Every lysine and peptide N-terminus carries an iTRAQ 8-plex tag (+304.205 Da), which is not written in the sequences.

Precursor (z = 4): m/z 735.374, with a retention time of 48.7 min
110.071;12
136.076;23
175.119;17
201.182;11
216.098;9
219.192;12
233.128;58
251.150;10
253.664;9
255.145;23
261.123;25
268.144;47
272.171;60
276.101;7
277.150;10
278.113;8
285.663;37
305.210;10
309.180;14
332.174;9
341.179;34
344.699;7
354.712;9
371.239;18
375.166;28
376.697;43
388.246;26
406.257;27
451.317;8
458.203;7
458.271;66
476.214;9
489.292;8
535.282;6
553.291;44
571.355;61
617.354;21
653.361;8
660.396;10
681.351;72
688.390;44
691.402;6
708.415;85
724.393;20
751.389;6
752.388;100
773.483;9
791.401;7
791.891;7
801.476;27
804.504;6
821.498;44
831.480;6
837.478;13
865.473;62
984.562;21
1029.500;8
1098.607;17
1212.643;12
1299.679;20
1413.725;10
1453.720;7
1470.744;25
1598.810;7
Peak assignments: 175.119 is y1, 272.171 is y2, 371.239 is y3, 458.271 is y4, 571.355 is y5, 708.415 is y6, 354.712 is y6^2, 821.498 is y7, 984.562 is y8, 1098.607 is y9, 1212.643 is y10, 1299.679 is y11, 1413.725 is y12, 1470.744 is y13, 1598.810 is y14, 406.257 is b1, 553.291 is b2, 681.351 is b3, 752.388 is b4, 865.473 is b5, 255.145 is y2-NH3, 1453.720 is y13-NH3, 791.401 is y14-NH3^2, 535.282 is b2-H2O, 617.354 is b3-CH4SO, 688.390 is b4-CH4SO, 801.476 is b5-CH4SO, 653.361 is a3, 724.393 is a4, 837.478 is a5, 216.098 is internal-NT, 233.128 is internal-PY-CO, 251.150 is internal-LH, 261.123 is internal-PY, 276.101 is internal-M[+15.9949]Q, 278.113 is internal-YN, 375.166 is internal-PYN, 476.214 is internal-PYNT, 110.071 is imm(H), 136.076 is imm(Y), 305.210 is cleaved tag
Best hit: TM[+15.9949]QALPYNTQGNSNNYLHLSVPR
Confidence: high, 99%
PTMs: oxidation on M2 | Elemental formula: C120[13C]7H200N37[15N]O40S | Calculated monoisotopic mass: 2937.4710 Da | Matched intensity: 77% | Cleavages seen: 19 of 22 | From protein: Complement C3 (C3, Q2UVX4) | Organism: Bos taurus

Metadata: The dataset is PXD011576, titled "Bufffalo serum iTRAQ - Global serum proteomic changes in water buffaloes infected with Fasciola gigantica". The sample originates from Bos taurus. Serum depleted of abundant proteins (ProteoMiner), trypsin digested, iTRAQ 8-plex labelled, pooled, high-pH reversed-phase fractionated; nanoLC C18 on Orbitrap Fusion Lumos, positive DDA. Digestion enzyme: trypsin. The fragments were produced by HCD.